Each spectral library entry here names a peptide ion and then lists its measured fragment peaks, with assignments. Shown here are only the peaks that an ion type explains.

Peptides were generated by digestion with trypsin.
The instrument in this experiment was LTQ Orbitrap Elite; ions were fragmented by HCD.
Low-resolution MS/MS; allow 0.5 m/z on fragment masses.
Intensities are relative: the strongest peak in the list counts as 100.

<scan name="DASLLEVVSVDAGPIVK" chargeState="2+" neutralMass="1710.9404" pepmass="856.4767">
<mzs>147.12 187.07 246.20 256.06 274.18 359.19 369.25 387.23 438.24 456.26 457.10 500.17 513.29 584.35 611.41 629.42 699.38 700.48 728.46 798.54 885.54 886.60 984.61 985.53 1083.68 1084.65 1212.67 1213.78 1325.81 1326.80</mzs>
<intensities>21 29 27 28 46 28 51 44 18 71 15 25 47 51 18 28 46 19 21 27 70 27 100 35 79 29 49 38 27 21</intensities>
<label>"y1" "b2" "y2" "b3-H2O" "b3" "y3 or a4" "b4-H2O" "b4" "y4-H2O" "y4" "y4 13C" "b5" "y5" "y6" "b6-H2O" "b6" "y7" "y7 13C" "b7" "y8" "y9" "y9 13C" "y10" "y10 13C" "y11" "y11 13C" "y12" "y12 13C" "y13" "y13 13C"</label>
</scan>
Probability: 99%

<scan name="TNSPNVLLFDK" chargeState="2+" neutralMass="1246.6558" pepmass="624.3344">
<mzs>129.09 147.13 188.15 199.18 216.12 244.23 262.14 285.15 303.19 409.25 473.44 507.99 517.05 522.34 523.28 596.33 615.42 635.45 636.39 734.49 735.37 848.51 849.55 945.59 946.58 1032.63 1033.62</mzs>
<intensities>31 19 14 19 87 8 21 9 31 30 55 46 29 32 12 9 24 32 10 21 8 20 9 100 51 72 34</intensities>
<label>"y1-H2O" "y1" "a2" "b2-NH3" "b2" "y2-H2O" "y2" "b3-H2O" "b3" "y3" "y8++" "y9-H2O++" "y9++" "y4" "y4 13C" "b6-NH3" "precursor-H2O++" "y5" "y5 13C" "y6" "y6 13C" "y7" "y7 13C" "y8" "y8 13C" "y9" "y9 13C"</label>
</scan>
Probability: 99%

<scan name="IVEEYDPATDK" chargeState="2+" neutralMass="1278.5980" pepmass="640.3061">
<mzs>129.11 136.02 147.05 185.18 213.14 262.19 342.29 363.17 434.33 471.42 531.33 532.34 631.49 646.31 809.46 810.31 938.43 939.45 1049.51 1067.51 1068.53 1166.59 1167.55</mzs>
<intensities>6 8 7 93 56 5 9 4 6 6 76 17 11 20 32 10 30 11 8 100 43 14 8</intensities>
<label>"y1-H2O" "imm Y" "y1" "a2" "b2" "y2" "b3" "y3" "y4" "b4" "y5" "y5 13C" "precursor-H2O++" "y6" "y7" "y7 13C" "y8" "y8 13C" "y9-H2O" "y9" "y9 13C" "y10" "y10 13C"</label>
</scan>
Probability: 99%